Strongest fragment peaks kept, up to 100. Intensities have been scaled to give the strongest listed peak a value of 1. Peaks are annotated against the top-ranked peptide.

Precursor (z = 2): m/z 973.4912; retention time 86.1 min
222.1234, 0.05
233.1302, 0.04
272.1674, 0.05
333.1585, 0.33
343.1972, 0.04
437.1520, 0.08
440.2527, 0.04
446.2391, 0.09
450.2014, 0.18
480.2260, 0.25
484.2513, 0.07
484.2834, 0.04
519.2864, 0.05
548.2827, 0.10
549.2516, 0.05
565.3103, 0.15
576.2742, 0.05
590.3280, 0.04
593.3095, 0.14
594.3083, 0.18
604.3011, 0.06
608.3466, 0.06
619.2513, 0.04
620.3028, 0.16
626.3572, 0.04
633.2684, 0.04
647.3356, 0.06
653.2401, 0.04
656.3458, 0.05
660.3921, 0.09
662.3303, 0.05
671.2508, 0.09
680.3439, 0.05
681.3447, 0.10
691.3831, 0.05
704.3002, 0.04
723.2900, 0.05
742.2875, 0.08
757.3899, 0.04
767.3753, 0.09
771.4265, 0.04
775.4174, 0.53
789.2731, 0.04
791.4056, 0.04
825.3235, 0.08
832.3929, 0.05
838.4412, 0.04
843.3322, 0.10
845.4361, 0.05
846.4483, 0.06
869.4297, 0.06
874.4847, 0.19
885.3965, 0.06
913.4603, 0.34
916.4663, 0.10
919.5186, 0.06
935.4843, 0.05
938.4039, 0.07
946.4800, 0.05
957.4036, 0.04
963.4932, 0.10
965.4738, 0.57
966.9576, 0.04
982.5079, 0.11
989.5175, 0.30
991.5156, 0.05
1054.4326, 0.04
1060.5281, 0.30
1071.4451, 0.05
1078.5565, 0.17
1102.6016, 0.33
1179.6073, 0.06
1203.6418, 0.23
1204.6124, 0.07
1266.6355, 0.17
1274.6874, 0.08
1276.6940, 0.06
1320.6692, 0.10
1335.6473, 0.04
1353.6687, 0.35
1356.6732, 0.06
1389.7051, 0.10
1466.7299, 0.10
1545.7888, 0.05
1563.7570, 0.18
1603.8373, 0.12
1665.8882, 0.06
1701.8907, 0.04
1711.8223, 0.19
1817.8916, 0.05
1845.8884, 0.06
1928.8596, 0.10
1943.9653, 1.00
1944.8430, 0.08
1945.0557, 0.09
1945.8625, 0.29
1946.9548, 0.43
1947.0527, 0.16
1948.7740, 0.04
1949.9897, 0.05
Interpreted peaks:
450.2014 → y3
620.3028 → y5
965.4738 → y8
1266.6355 → y11
1353.6687 → y12
1466.7299 → y13
333.1585 → b3
480.2260 → b4
593.3095 → b5
680.3439 → b6
767.3753 → b7
1078.5565 → b10
1179.6073 → b11
1335.6473 → y12-H2O
576.2742 → b5-NH3
662.3303 → b6-H2O
963.4932 → b9-H2O
1060.5281 → b10-H2O
565.3103 → a5
446.2391 → internal GQFI
Peptide call: FGQFISSTLPTFAVC[Propionamide]EK
How sure: 99%
Modified residues: propionamide on C15; Theoretical neutral mass: 1944.9655 Da; Error: +1.2 ppm; Backbone bonds with an ion: 10 of 16; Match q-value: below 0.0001; From protein: WD repeat and FYVE domain-containing protein 3 (WDFY3, Q8IZQ1); Protein positions: 1586-1602; Measured neutral mass: 1944.968 Da
Probably mixed in: SFFC[Propionamide]DATLDVDGETLIK/2 at m/z 972.97, with y6 660.3921, b5 671.2508, b6 742.2875, y7 775.4174, b7 843.3322, y8 874.4847, y9 989.5175, b9 1071.4451, y10 1102.6016, y11 1203.6418, y12 1274.6874, y13 1389.7051, y14 1563.7570

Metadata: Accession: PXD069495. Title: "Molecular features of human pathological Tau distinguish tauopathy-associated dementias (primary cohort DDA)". Taxon: Homo sapiens. Sample conditions: material: cerebral cortex; clinical group: chronic traumatic encephalopathy; extract: sarkosyl-insoluble fraction. Proteolysis: trypsin. Measured on timsTOF Pro.